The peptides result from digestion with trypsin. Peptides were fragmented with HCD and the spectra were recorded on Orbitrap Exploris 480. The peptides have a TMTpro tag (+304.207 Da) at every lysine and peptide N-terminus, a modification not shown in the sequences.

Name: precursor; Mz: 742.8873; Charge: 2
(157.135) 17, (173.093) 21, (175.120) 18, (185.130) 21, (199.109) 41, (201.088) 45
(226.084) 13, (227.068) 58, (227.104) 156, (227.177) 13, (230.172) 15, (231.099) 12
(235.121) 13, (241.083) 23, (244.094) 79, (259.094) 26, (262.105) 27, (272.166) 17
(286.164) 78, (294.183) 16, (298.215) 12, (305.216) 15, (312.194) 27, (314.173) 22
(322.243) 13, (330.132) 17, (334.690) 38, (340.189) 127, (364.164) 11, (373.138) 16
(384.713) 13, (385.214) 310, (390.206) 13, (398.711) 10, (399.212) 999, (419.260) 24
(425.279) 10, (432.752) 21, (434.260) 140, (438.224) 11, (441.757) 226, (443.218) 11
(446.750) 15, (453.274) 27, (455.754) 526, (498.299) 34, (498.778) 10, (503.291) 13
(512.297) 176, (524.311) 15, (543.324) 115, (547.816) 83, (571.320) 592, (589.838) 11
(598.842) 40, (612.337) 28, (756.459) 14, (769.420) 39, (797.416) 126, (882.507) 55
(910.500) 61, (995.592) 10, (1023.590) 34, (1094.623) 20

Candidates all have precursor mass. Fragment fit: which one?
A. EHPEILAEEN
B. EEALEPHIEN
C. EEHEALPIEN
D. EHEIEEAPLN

Candidate A. How many b and y ions does each candidate match? 11 for A, 3 for B, 3 for C and 2 for D.

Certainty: 0.99
Ion assignments: int(LA-CO) (157.135), int(AE-CO) (173.093), int(LA) (185.130), int(PE-CO) (199.109), int(AE) (201.088), int(PE) (227.104), int(IL) (227.177), int(EE-CO) (231.099), int(HP) (235.121), int(EE-H2O) (241.083), y_2-H2O (244.094), int(EE) (259.094), y_2 (262.105), int(ILA) (298.215), whole tag (305.216), int(LAE) (314.173), int(AEE) (330.132), int(PEI) (340.189), int(HPE) (364.164), y_3-H2O (373.138), b_1 (434.260), int(LAEE) (443.218), b_5-H2O²⁺ (446.750), int(PEIL) (453.274), b_5²⁺ (455.754), b_6-H2O²⁺ (503.291), b_6²⁺ (512.297), int(PEILA) (524.311), a_2 (543.324), b_7²⁺ (547.816), b_2 (571.320), b_8²⁺ (612.337), a_4 (769.420), b_4 (797.416), a_5 (882.507), b_5 (910.500), a_6 (995.592), b_6 (1023.590), b_7 (1094.623)